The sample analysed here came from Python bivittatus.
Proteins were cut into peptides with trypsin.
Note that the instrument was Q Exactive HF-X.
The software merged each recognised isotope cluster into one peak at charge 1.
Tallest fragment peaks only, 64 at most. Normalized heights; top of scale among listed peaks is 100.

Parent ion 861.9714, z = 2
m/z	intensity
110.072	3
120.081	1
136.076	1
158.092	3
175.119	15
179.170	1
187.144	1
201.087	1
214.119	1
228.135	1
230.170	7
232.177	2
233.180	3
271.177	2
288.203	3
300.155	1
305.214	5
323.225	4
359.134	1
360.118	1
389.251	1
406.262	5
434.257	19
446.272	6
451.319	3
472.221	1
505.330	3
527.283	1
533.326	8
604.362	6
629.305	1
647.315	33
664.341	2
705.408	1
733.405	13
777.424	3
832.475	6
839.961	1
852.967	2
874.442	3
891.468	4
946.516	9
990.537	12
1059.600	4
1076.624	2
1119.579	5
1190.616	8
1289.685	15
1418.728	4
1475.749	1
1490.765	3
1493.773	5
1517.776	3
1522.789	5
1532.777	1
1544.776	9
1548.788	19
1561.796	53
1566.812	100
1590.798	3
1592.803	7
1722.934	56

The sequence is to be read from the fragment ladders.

Precursor m/z = 861.9714, charge = 2+, neutral mass = 1721.928 Da.

y series, read from the C-terminus, beginning at water plus a proton (19.018):
y1 175.119: +156.101 = R
y2 288.203: +113.084 = L/I
y3 389.251: +101.048 = T
y4 446.272: +57.021 = G
y ion 664.341: +218.069 = a gap that may be A + M(+15.99), or M + S (this step gives no order)
y ion 777.424: +113.083 = L/I
y ion 891.468: +114.044 = N
y ion 990.537: +99.069 = V
y ion 1119.579: +129.042 = E
y ion 1190.616: +71.037 = A
y ion 1289.685: +99.069 = V
From the final y ion to the full peptide (MH+): 433.25 = E with the terminal +304.21

The b ladder begins at 1.007 (a proton) and is read from the N-terminus:
b1 434.257: +433.250 = E with the terminal +304.21
b2 533.326: +99.069 = V
b3 604.362: +71.036 = A
b4 733.405: +129.043 = E
b5 832.475: +99.070 = V
b6 946.516: +114.041 = N
b7 1059.600: +113.084 = L/I

Combined: (tmtpro)-EVAEVNL<218.069>GTLR. These steps give only the mass of each gap. Leu and Ile weigh the same, so both are written L.

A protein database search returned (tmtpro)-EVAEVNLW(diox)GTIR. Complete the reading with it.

W(diox) weighs 218.069, for the gap of 218.069.
Peptide mass: 1721.927 Da (calculated).

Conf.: highly likely, 90%
Assigned peaks: 158.092 (y1-NH3), 175.119 (y1), 271.177 (y2-NH3), 288.203 (y2), 300.155 (VAE internal), 305.214 (intact tag), 389.251 (y3), 406.262 (a1), 434.257 (b1), 446.272 (y4), 505.330 (a2), 533.326 (b2), 604.362 (b3), 647.315 (y5-NH3), 664.341 (y5), 705.408 (a4), 733.405 (b4), 777.424 (y6), 832.475 (b5), 852.967 (precursor-H2O++), 874.442 (y7-NH3), 891.468 (y7), 946.516 (b6), 990.537 (y8), 1059.600 (b7), 1119.579 (y9), 1190.616 (y10), 1289.685 (y11), 1722.934 (precursor)